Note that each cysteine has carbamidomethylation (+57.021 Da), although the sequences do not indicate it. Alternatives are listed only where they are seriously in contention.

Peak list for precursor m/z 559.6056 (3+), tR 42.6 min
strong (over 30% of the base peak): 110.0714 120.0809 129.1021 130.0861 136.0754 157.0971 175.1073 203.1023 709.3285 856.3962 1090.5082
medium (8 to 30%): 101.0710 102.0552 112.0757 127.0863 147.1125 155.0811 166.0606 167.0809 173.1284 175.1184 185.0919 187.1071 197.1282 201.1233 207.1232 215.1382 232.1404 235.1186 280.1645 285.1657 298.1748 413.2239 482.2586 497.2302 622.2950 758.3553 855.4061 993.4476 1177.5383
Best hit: TTPSLSPHFSSATMGR
Est. probability: 99%
Modifications: none | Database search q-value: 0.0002 | Source protein: Pleckstrin homology-like domain family B member 2 (Phldb2, Q8K1N2) | Order not fixed by the main ion series: P3-L5, S11-M14
Fragment matches:
imm(H) 110.0714
y7 709.3285
a2 175.1073
y8 856.3962
imm(F) 120.0809
y10 1090.5082
b2 203.1023
y1 175.1184
int. PH 235.1186
b2-H2O 185.0919
y2 232.1404
y6 622.2950
int. SL 201.1233
int. SL-CO 173.1284
y9 993.4476
int. PSL-H2O 280.1645
y9 2+ 497.2302
int. PSL 298.1748
y11 1177.5383
int. PH-CO 207.1232
b5-H2O 482.2586

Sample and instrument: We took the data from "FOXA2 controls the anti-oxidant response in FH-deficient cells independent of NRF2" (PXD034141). The sample was prepared from Mus musculus. Sample details: strain: Fh1-/- clone 1 cell line; material: cells; genotype: Fh1 knockout; time: 48 hours culture; extract: RIME immunoprecipitation, on-bead tryptic digest. The digestion used trypsin. Acquisition: HCD on Q Exactive HF.